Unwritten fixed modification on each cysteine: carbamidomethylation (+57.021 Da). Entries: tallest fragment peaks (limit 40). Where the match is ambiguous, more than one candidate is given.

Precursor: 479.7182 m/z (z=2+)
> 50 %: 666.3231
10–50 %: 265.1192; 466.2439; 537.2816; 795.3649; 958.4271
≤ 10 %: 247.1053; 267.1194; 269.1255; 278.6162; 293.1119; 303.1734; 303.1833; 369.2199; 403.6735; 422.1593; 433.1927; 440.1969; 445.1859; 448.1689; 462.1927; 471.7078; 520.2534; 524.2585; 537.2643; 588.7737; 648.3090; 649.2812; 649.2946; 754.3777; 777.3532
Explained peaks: 303.17 is y2 +QR; 466.24 is y3 +Y; 537.28 is y4 +A; 666.32 is y5 +E; 795.36 is y6 +E; 293.11 is b2 +YE; 422.16 is b3 +E; 520.25 is y4-17; 648.31 is y5-18; 649.29 is y5-17; 777.35 is y6-18; 265.12 is a2; 958.43 is precursor
Putative IDs:
1. YEEAYQR	secure, 99%
Mods: none
Theoretical neutral mass: 957.4192 Da
Precursor mass error: +2.7 ppm
Order not shown by the fragments: Q6-R7

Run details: The peptides come from proteins digested with trypsin. The instrument in this experiment was timsTOF HT.